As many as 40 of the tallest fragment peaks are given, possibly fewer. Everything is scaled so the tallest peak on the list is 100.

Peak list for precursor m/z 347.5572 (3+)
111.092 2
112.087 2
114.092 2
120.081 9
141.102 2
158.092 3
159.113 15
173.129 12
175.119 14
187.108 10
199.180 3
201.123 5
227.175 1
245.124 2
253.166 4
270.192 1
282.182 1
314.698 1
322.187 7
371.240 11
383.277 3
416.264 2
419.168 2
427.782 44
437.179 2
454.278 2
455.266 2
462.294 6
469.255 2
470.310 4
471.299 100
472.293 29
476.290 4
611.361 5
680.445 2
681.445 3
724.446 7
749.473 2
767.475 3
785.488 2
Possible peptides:
1) VSLLRPLSR - 99%
Modified residues: none
Theoretical neutral mass: 1039.6502 Da
Share of listed intensity explained: 85%
Precursor neutral mass: 1039.650 Da
Order taken from the database: P6-S8
Assignments:
111.092 2 unassigned
112.087 2 R-NH3 immonium
114.092 2 unassigned
120.081 9 unassigned
141.102 2 unassigned
158.092 3 y(1)-NH3
159.113 15 a(2)
173.129 12 int(SL-CO)
175.119 14 y(1)
187.108 10 b(2)
199.180 3 int(LL-CO)
201.123 5 int(SL)
227.175 1 int(LL)
245.124 2 y(2)-NH3
253.166 4 unassigned
270.192 1 int(LR)
282.182 1 b(3)-H2O
314.698 1 y(5)^2
322.187 7 unassigned
371.240 11 y(6)^2
383.277 3 int(LLR)
416.264 2 unassigned
419.168 2 unassigned
427.782 44 y(7)^2
437.179 2 unassigned
454.278 2 y(4)-H2O
455.266 2 y(4)-NH3
462.294 6 y(8)-H2O^2
469.255 2 unassigned
470.310 4 int(SLLR)
471.299 100 y(8)^2
472.293 29 y(4)
476.290 4 unassigned
611.361 5 y(5)-NH3
680.445 2 unassigned
681.445 3 unassigned
724.446 7 y(6)-NH3
749.473 2 unassigned
767.475 3 unassigned
785.488 2 unassigned

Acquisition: Organism(s): Homo sapiens. Protease: trypsin. Peptide fragmentation: HCD.